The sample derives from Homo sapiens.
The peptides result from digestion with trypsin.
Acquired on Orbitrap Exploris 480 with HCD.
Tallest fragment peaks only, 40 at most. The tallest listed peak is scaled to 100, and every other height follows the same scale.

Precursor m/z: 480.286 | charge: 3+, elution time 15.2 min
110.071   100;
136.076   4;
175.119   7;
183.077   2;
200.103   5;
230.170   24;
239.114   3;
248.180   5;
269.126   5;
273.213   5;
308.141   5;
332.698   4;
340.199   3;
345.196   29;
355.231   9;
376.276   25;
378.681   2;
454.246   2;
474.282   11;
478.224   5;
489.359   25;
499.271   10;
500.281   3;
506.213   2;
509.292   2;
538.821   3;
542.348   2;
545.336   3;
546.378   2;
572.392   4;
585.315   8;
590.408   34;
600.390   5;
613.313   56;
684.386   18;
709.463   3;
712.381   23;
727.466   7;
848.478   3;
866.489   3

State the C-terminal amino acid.
Lysine (K).

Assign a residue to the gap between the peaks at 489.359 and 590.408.
Measured gap 101.049 versus residue mass 101.048: a match to threonine (T).

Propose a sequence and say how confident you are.
[+229.1629]-DPGNVHTLK[+229.1629]
ID confidence: 99%

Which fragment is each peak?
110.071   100 Imm-H;
136.076   4 ?;
175.119   7 ?;
183.077   2 ?;
200.103   5 ?;
230.170   24 cleaved tag;
239.114   3 internal-HT;
248.180   5 ?;
269.126   5 internal-PGN;
273.213   5 ?;
308.141   5 ?;
332.698   4 ?;
340.199   3 ?;
345.196   29 b1;
355.231   9 y4-18^2;
376.276   25 y1;
378.681   2 ?;
454.246   2 ?;
474.282   11 precursor-18^3;
478.224   5 ?;
489.359   25 y2;
499.271   10 b3;
500.281   3 ?;
506.213   2 ?;
509.292   2 ?;
538.821   3 y8-18^2;
542.348   2 ?;
545.336   3 ?;
546.378   2 ?;
572.392   4 y3-18;
585.315   8 a4;
590.408   34 y3;
600.390   5 ?;
613.313   56 b4;
684.386   18 a5;
709.463   3 ?;
712.381   23 b5;
727.466   7 y4;
848.478   3 ?;
866.489   3 ?